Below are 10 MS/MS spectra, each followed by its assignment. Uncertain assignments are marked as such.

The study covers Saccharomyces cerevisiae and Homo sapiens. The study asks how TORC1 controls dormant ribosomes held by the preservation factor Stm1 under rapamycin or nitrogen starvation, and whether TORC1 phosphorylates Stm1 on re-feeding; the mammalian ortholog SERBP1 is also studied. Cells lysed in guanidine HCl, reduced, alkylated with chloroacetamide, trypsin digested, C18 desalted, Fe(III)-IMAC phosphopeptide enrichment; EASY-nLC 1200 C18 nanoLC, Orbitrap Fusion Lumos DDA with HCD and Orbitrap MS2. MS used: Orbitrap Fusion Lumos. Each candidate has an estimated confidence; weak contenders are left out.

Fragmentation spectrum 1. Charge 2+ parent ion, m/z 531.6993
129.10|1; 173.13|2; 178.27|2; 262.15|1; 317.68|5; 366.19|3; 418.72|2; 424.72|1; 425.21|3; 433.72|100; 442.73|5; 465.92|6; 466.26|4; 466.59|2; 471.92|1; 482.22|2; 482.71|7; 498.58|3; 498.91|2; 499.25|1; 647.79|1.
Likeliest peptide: unknown

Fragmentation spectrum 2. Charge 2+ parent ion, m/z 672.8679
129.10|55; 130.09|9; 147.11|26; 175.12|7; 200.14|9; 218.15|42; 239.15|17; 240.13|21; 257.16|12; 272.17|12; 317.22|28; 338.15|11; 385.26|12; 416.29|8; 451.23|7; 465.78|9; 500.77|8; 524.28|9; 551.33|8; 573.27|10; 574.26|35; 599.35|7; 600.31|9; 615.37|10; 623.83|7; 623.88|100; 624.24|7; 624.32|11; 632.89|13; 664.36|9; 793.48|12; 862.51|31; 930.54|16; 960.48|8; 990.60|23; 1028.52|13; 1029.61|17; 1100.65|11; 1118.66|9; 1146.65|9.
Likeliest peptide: KQKS(ph)YTLVVAK, 90%; or KQKSYT(ph)LVVAK, 10%
The doubt is over which residue is modified.
Formula: C58H102N15O19P; Theoretical neutral mass: 1343.7214 Da; Backbone bonds with an ion: 7 of 10
Assignments under the best match: 129.10 is y1-H2O, 130.09 is y1-NH3, 147.11 is y1, 200.14 is y2-H2O, 218.15 is y2, 239.15 is b2-H2O, 240.13 is b2-NH3, 257.16 is b2, 317.22 is y3, 385.26 is b3, 416.29 is y4, 465.78 is b8-H3PO4^2, 600.31 is y10-NH3^2, 623.88 is p-H3PO4^2, 664.36 is p-NH3^2, 793.48 is y7, 862.51 is y8-H3PO4, 930.54 is b8-H3PO4, 960.48 is y8, 990.60 is y9-H3PO4, 1028.52 is b8, 1029.61 is b9-H3PO4, 1100.65 is b10-H3PO4, 1118.66 is y10-H3PO4

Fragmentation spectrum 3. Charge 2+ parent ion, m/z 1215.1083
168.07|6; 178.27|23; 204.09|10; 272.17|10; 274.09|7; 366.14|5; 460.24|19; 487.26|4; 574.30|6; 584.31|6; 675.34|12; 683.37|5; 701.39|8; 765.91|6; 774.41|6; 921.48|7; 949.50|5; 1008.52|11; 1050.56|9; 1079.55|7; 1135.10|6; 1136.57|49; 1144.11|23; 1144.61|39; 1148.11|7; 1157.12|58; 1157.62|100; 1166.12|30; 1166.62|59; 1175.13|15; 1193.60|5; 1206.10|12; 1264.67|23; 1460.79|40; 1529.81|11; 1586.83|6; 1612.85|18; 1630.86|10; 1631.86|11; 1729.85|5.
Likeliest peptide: LTTTGQVTS(ph)PVKGASFVTSTNPR, 95%
Formula: C101H170N29O38P; Theoretical neutral mass: 2428.1999 Da; Backbone bonds with an ion: 12 of 22
Assignments: 272.17 is y2, 487.26 is y4, 574.30 is y5, 584.31 is b6-H2O, 675.34 is y6, 683.37 is b7-H2O, 701.39 is b7, 774.41 is y7, 921.48 is y8, 1008.52 is y9, 1079.55 is y10, 1136.57 is y11, 1166.12 is p-H3PO4^2, 1166.62 is p-H3PO4^2 iso1, 1206.10 is p-H2O^2, 1264.67 is y12, 1460.79 is y14, 1529.81 is y15-H3PO4, 1630.86 is y16-H3PO4, 1631.86 is y16-H3PO4 iso1

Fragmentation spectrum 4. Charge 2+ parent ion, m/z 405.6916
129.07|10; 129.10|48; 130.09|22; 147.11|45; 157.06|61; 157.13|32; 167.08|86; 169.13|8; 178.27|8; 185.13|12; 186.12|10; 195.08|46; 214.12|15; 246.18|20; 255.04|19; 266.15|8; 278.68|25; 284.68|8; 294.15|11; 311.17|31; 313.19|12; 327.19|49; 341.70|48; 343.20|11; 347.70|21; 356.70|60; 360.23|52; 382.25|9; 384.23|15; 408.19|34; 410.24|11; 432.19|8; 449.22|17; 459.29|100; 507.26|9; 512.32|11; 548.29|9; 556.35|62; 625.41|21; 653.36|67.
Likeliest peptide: SS(ph)PQLAK, 85%; or S(ph)SPQLAK, 10%
The doubt is over which residue is modified.
Formula: C31H56N9O14P; Theoretical neutral mass: 809.3684 Da; Backbone bonds with an ion: 3 of 6
Assignments under the best match: 129.10 is y1-H2O, 130.09 is y1-NH3, 147.11 is y1, 157.06 is b2-H3PO4, 255.04 is b2, 278.68 is y5^2, 313.19 is y6-H3PO4^2, 356.70 is p-H3PO4^2, 410.24 is internal PQLA, 459.29 is y4, 556.35 is y5

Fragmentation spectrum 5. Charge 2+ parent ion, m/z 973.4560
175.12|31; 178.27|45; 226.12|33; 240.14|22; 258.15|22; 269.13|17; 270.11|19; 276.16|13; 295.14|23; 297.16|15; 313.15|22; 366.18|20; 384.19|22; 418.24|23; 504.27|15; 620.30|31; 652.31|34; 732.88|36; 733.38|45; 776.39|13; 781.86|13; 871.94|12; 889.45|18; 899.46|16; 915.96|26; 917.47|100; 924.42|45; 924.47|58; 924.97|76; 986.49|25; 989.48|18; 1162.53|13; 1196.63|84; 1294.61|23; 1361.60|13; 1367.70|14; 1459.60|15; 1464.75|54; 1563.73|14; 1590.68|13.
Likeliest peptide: APGASPGNPLS(ph)PSLSDKDR, 98%
Formula: C78H129N24O32P; Theoretical neutral mass: 1944.8942 Da; Backbone bonds with an ion: 9 of 18
Assignments: 175.12 is y1, 226.12 is b3, 269.13 is internal PGN, 297.16 is b4, 313.15 is internal PGAS, 366.18 is b5-H2O, 384.19 is b5, 418.24 is y3, 620.30 is y5, 652.31 is b8, 732.88 is y14-H3PO4^2, 733.38 is y6, 776.39 is y15-H3PO4^2, 781.86 is y14^2, 899.46 is y8-H2O, 917.47 is y8, 924.47 is p-H3PO4^2, 924.97 is p-H3PO4^2 iso1, 986.49 is y9-H3PO4, 1196.63 is y11-H3PO4, 1294.61 is y11, 1367.70 is y13-H3PO4, 1464.75 is y14-H3PO4

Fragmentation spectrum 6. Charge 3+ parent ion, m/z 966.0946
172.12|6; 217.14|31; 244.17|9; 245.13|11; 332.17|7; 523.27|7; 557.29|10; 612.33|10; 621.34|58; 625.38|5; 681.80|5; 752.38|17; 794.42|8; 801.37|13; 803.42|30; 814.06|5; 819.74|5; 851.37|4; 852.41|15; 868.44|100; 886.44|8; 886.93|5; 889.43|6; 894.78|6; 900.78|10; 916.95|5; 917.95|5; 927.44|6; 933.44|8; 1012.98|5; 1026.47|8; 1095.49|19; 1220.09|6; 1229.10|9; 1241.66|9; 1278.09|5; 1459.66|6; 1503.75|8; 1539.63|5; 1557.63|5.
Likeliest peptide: unassigned

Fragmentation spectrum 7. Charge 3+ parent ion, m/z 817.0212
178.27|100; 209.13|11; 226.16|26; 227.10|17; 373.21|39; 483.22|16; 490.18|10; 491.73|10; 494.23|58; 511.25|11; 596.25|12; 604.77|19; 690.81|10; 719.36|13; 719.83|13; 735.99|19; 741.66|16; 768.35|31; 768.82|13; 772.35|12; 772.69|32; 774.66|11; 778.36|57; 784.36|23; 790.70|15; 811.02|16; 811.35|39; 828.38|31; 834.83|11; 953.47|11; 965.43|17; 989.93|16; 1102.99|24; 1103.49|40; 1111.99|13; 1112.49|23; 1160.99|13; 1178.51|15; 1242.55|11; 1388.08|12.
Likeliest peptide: unknown

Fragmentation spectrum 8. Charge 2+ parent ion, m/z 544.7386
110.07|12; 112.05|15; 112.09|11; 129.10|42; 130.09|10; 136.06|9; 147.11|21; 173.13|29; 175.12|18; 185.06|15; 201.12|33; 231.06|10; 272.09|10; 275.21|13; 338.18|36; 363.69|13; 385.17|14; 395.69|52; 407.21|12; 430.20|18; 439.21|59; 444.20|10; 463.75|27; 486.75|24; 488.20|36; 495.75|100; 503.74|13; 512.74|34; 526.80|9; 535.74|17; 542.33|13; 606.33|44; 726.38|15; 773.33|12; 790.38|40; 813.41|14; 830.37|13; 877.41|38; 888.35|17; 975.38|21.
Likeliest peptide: LSDS(ph)PSM(ox)KK, 99%
Formula: C41H74N11O19PS; Theoretical neutral mass: 1087.4621 Da; Backbone bonds with an ion: 6 of 8
Assignments: 129.10 is y1-H2O, 130.09 is y1-NH3, 147.11 is y1, 173.13 is a2, 201.12 is b2, 275.21 is y2, 338.18 is y6-H3PO4^2, 385.17 is b4-H3PO4, 395.69 is y7-H3PO4^2, 439.21 is y8-H3PO4^2, 488.20 is y8^2, 495.75 is p-H3PO4^2, 512.74 is p-CH4SO^2, 535.74 is p-H2O^2, 542.33 is y5-CH4SO, 606.33 is y5, 773.33 is y6, 790.38 is y7-H3PO4, 877.41 is y8-H3PO4, 888.35 is y7, 975.38 is y8

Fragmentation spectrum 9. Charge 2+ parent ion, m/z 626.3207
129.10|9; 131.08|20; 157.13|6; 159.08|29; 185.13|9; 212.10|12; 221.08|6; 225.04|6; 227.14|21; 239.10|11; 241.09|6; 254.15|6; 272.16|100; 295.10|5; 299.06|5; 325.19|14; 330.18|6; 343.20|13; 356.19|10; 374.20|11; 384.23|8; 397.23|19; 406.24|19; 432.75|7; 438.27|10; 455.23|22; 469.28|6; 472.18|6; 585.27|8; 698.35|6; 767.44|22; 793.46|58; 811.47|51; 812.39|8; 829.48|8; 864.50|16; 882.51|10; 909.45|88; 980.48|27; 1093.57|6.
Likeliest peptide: SALAPNLLTS(ph)GK, 65%; or SALAPNLLT(ph)SGK, 35%
The doubt is over which residue is modified.
Assignments under the best match: 129.10 is y1-H2O, 131.08 is a2, 157.13 is internal AL-CO, 159.08 is b2, 185.13 is internal AL, 212.10 is internal PN, 254.15 is b3-H2O, 272.16 is b3, 325.19 is b4-H2O, 343.20 is b4, 374.20 is y4-H3PO4, 406.24 is y8-H3PO4^2, 438.27 is internal PNLL, 455.23 is y8^2, 472.18 is y4, 585.27 is y5, 698.35 is y6, 811.47 is y8-H3PO4, 812.39 is y7, 882.51 is y9-H3PO4, 909.45 is y8, 980.48 is y9, 1093.57 is y10

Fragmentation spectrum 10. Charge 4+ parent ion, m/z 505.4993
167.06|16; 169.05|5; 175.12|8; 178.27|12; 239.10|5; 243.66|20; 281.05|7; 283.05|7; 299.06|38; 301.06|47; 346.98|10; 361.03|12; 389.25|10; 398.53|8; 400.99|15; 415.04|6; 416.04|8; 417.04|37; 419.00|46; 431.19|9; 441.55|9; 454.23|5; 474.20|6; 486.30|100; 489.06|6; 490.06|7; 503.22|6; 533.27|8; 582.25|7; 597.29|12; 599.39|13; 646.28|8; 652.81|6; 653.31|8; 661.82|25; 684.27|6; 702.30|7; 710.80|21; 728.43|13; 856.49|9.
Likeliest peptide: unknown